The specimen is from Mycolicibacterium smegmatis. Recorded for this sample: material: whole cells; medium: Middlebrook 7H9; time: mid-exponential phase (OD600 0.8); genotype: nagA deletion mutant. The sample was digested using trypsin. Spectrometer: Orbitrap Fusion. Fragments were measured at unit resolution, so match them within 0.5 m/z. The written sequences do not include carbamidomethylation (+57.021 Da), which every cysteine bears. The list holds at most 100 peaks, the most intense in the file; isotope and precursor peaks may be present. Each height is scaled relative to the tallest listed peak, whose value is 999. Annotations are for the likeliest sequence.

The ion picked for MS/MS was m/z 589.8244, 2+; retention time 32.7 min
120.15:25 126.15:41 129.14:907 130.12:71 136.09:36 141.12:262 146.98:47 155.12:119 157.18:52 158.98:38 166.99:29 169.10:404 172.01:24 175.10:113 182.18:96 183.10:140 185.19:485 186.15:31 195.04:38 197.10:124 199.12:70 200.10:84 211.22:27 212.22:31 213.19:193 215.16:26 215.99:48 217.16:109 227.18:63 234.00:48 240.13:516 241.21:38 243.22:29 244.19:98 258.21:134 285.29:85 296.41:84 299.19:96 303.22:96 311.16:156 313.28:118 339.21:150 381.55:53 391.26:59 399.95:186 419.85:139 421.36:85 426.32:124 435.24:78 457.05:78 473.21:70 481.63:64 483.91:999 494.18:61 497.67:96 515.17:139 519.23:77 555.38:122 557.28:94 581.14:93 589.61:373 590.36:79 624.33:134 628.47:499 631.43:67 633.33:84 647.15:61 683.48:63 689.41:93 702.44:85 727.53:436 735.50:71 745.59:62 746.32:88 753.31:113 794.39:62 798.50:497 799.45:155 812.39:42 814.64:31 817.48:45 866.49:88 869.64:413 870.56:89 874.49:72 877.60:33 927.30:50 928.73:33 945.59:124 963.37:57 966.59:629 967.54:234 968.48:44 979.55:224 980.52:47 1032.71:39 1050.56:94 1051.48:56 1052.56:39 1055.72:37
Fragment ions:
234.00,y2
624.33,y5
753.31,y6
866.49,y7
979.55,y8
1050.56,y9
200.10,b2
313.28,b3
426.32,b4
555.38,b5
683.48,b6
945.59,b8
217.16,y2-17
735.50,y6-18
1032.71,y9-18
182.18,b2-18
183.10,b2-17
296.41,b3-17
1055.72,b9-18
285.29,a3
581.14,p-18^2
120.15,Imm-F
980.52,y8 isotope
1051.48,y9 isotope
Assignment: KALLEKFDQS
Posterior probability: 0.90
Mods: none | Chemical formula: C53H87N13O17 | Calculated monoisotopic mass: 1177.6343 Da | Share of listed intensity explained: 16% | From protein: Integration host factor (mIHF, A0QWS8) | Position in protein: 96-105 | Organism: Mycolicibacterium smegmatis | Neutral mass: 1177.634 Da